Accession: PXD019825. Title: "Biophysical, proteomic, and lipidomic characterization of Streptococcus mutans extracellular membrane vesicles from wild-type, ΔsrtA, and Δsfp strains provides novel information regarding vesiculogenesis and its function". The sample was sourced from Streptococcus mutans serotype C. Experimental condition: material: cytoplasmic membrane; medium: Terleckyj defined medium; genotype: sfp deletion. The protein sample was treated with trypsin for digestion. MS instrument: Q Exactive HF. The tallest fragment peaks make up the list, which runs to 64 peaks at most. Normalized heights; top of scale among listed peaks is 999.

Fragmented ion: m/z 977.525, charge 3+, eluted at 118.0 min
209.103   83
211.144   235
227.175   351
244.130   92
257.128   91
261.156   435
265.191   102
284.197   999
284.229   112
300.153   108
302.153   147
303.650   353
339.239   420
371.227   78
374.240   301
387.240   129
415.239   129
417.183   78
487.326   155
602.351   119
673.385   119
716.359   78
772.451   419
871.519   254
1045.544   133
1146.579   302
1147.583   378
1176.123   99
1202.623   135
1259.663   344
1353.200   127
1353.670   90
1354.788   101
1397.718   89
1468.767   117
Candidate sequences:
1) LLGMIDVESLNNNYKQNLVVADILNK | fairly high, 90%
Modifications: none; Calculated mass: 2929.5583 Da; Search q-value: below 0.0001; Source protein: Quaternary amine transport ATP-binding protein (IGS65_007385, A0AAX1K1G4); Protein's organism: Streptococcus mutans; Order not shown by the fragments: I5-Y14, K15-L18, N25-K26
Fragment annotation: 227.175 -> b2 | 244.130 -> y2-17 | 261.156 -> y2 | 284.197 -> b3 | 300.153 -> internal-ADI | 302.153 -> internal-LGM | 374.240 -> y3 | 387.240 -> a4 | 415.239 -> b4 | 417.183 -> internal-GMID | 487.326 -> y4 | 602.351 -> y5 | 673.385 -> y6 | 772.451 -> y7 | 871.519 -> y8 | 1354.788 -> y12